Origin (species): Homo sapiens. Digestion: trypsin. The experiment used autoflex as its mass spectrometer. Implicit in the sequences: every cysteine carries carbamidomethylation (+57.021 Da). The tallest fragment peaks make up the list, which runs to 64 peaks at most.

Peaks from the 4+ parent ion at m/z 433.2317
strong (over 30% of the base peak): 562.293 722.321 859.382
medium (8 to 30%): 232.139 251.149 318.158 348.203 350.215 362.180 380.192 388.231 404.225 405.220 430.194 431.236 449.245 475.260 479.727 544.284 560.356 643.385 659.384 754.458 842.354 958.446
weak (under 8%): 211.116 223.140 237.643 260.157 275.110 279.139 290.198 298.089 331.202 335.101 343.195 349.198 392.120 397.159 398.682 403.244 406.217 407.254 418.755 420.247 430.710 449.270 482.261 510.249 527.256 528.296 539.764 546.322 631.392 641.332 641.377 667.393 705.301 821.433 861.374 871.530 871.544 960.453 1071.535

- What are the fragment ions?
  232.139 y2 +GR, 331.202 y3 +V, 388.231 y4 +G, 475.260 y5 +S, 562.293 y6 +S, 722.321 y7 +C, 859.382 y8 +H, 430.194 y8++, 958.446 y9 +V, 479.727 y9++, 1071.535 y10 +I, 641.332 y12++ +PI, 348.203 b3 +PLH, 449.245 b4 +T, 659.384 b6 +PI, 871.544 b8 +IV, 544.284 y6-H2O, 705.301 y7-NH3, 842.354 y8-NH3, 431.236 b4-H2O, 528.296 b5-H2O, 641.377 b6-H2O, 754.458 b7-H2O, 631.392 a6, 251.149 internal-LH, 335.101 internal-CSS, 350.215 internal-IVH, 392.120 internal-CSSG, 510.249 internal-IVHC, 560.356 internal-PIIVH

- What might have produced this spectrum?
    PLHTPIIVHCSSGVGR	confident

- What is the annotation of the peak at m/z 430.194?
  The ion at m/z 430.194 is y8++, corresponding to the last 8 residues (HCSSGVGR), charge 2+.